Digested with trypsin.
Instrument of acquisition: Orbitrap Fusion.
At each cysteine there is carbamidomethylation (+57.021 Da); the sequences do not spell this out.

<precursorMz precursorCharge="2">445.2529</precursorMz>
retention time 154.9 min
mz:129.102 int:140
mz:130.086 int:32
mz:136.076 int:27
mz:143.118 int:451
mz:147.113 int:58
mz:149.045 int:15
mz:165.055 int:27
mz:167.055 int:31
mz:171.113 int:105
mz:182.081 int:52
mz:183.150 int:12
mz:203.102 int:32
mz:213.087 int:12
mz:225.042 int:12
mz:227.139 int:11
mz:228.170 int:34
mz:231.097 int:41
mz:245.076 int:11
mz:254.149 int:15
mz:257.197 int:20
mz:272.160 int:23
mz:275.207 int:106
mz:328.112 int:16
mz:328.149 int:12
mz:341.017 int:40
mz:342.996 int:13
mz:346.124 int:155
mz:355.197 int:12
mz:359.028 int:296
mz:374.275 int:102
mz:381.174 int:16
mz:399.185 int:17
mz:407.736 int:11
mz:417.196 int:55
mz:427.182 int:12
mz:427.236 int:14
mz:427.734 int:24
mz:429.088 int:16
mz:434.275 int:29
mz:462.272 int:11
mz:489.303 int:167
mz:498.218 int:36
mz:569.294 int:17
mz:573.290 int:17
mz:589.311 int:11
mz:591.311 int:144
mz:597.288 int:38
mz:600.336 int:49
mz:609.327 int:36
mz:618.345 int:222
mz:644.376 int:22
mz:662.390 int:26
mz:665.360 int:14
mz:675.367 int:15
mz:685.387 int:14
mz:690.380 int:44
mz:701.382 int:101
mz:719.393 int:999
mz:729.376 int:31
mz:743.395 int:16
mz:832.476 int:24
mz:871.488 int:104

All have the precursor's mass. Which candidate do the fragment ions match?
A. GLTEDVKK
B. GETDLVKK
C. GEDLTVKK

A: GLTEDVKK. Matched b and y ions stand at 10 for A, 5 for B and 5 for C.

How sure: confident, 99%
Explained peaks:
147.113: y1
275.207: y2
374.275: y3
489.303: y4
618.345: y5
719.393: y6
832.476: y7
171.113: b2
272.160: b3
743.395: b7
129.102: y1-H2O
130.086: y1-NH3
257.197: y2-H2O
600.336: y5-H2O
701.382: y6-H2O
407.736: y7-H2O++
254.149: b3-H2O
498.218: b5-H2O
597.288: b6-H2O
143.118: a2
203.102: internal TE-CO
213.087: internal TE-H2O
228.170: internal VK
231.097: internal TE
245.076: internal ED
328.112: internal TED-H2O
346.124: internal TED